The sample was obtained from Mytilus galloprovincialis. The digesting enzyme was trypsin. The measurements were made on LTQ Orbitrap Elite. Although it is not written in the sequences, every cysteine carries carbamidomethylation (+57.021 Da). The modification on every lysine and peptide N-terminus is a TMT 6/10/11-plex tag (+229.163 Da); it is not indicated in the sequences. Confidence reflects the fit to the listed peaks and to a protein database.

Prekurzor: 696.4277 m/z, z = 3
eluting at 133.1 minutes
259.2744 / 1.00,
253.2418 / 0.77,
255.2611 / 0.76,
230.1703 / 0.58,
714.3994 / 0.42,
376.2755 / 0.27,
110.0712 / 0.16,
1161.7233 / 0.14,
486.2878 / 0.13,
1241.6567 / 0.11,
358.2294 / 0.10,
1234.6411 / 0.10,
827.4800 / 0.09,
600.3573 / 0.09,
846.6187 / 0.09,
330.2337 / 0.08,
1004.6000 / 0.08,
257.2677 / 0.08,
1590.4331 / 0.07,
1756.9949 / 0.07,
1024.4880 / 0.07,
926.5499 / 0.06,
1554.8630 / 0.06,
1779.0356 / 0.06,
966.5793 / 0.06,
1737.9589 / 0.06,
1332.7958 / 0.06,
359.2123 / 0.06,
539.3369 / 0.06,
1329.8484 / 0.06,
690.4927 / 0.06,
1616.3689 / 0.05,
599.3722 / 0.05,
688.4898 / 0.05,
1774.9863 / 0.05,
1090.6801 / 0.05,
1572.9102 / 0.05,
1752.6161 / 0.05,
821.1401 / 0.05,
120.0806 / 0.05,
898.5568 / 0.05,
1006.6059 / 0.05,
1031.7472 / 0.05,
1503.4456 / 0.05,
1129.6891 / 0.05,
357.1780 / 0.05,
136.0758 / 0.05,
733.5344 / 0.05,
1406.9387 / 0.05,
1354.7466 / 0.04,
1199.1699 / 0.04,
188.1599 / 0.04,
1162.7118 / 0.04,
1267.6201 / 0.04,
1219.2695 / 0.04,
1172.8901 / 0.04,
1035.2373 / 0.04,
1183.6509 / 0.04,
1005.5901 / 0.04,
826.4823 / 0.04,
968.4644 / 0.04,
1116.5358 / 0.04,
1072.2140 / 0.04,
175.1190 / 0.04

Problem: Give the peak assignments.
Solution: 376.2755 (y1 +K) | 733.5344 (y2 +K) | 846.6187 (y3 +L) | 1090.6801 (y5 +ED) | 1161.7233 (y6 +A) | 358.2294 (b1 +Q) | 486.2878 (b2 +Q) | 599.3722 (b3 +I) | 714.3994 (b4 +D) | 827.4800 (b5 +L) | 926.5499 (b6 +V) | 1241.6567 (b9 +AED) | 1354.7466 (b10 +L) | 330.2337 (a1) | 898.5568 (a6) | 357.1780 (internal-QID) | 230.1703 (whole tag)

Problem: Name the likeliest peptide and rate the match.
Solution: QQIDLVAEDLKK, probability 99%